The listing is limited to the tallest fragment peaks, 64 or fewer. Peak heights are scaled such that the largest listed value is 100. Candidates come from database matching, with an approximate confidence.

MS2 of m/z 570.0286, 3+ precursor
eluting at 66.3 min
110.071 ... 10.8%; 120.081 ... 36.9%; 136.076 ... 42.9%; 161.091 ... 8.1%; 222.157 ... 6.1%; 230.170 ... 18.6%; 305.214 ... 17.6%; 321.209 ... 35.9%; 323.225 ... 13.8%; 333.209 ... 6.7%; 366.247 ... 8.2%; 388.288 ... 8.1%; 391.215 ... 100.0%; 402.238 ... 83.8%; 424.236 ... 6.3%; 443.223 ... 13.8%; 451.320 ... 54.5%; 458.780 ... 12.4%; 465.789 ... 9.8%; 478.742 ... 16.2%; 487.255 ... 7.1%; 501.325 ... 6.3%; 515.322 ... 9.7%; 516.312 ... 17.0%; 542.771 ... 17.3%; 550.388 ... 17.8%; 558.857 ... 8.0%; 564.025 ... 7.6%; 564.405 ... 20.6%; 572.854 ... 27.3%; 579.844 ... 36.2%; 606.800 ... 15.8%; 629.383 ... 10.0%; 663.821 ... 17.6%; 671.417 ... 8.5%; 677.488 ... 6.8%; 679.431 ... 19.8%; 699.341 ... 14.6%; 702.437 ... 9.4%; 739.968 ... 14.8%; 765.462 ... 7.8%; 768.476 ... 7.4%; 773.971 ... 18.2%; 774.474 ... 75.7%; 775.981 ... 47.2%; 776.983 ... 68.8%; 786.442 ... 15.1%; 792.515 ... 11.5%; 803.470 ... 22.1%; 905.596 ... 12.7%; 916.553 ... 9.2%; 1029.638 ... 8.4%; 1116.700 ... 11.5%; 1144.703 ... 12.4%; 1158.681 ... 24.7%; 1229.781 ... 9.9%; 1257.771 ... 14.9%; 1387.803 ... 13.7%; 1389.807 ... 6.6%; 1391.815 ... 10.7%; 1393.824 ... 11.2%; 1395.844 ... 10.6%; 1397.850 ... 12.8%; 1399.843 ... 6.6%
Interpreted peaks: y1+ (451.320) | y2+ (550.388) | y3+ (679.431) | y4+ (792.515) | y5+ (905.596) | b4+ (803.470) | b4++ (402.238) | b5+ (916.553) | b5++ (458.780) | b6+ (1029.638) | b6++ (515.322) | b7+ (1158.681) | b7++ (579.844) | b8++ (629.383) | b3-NH3+ (671.417) | b4-NH3+ (786.442) | precursor-H2O+++ (564.025) | tag ion (305.214)
Proposed peptide: (tmtpro)-RINDIIEVK(tmtpro) - confident
Elemental formula: C64[13C]14H136N16[15N]4O21
Monoisotopic mass: 1707.0540 Da
Bonds covered: 5 of 8
Source protein: Unconventional myosin-Id (MYO1D, O94832)
Observed mass: 1707.064 Da

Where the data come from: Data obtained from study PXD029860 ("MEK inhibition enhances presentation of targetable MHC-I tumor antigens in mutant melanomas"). organism=Homo sapiens. The sample: strain: SK-MEL-28; material: melanoma cells. Proteins were digested with trypsin. For these measurements the instrument was Orbitrap Exploris 480 and fragmentation was done by HCD.